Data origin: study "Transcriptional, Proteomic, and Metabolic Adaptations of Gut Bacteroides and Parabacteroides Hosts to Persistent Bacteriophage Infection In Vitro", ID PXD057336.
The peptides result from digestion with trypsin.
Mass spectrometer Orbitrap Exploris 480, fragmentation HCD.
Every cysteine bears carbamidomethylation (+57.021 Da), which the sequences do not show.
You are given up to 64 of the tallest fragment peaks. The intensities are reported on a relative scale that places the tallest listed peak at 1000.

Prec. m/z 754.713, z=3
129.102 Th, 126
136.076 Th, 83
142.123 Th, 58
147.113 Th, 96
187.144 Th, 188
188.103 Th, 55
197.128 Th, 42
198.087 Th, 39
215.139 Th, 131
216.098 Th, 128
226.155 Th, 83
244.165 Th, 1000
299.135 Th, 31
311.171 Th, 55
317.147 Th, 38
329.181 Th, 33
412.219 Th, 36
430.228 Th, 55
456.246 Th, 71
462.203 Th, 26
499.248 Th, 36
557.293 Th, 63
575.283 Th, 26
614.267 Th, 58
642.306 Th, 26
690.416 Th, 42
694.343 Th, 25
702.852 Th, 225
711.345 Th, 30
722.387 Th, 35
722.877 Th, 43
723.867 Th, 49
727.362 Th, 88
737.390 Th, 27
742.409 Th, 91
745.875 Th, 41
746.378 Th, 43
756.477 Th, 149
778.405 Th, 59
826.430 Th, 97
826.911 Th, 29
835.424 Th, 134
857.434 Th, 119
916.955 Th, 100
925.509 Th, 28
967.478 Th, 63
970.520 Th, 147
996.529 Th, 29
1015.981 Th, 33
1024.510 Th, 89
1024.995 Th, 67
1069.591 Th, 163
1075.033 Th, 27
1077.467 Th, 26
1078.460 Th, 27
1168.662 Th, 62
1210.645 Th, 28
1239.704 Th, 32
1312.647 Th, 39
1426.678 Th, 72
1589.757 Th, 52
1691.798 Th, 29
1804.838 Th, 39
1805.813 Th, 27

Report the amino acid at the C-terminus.
K (lysine).

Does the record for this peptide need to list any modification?
No, nothing to report.

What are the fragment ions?
y1 147.113; y2 244.165; y4 456.246; y5 557.293; y7 742.409; y8 857.434; y9 970.520; y10 1069.591; y11 1168.662; y12 1239.704; y15 2+ 778.405; y16 2+ 835.424; y17 2+ 916.955; y18 2+ 967.478; y19 2+ 1024.510; y20 2+ 1075.033; b2 215.139; b3 329.181; b4 430.228; y1-H2O 129.102; y2-H2O 226.155; y16-NH3 2+ 826.911; y19-NH3 2+ 1015.981; b2-H2O 197.128; b3-H2O 311.171; b4-H2O 412.219; b5-H2O 575.283; a2 187.144; int(TN-CO) 188.103; int(TN-H2O) 198.087; int(TN) 216.098; int(TNT-H2O) 299.135; int(TNT) 317.147; Y immonium 136.076

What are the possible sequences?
{"ITNTYNSNDAVVLDGKTPDPK": "99%"}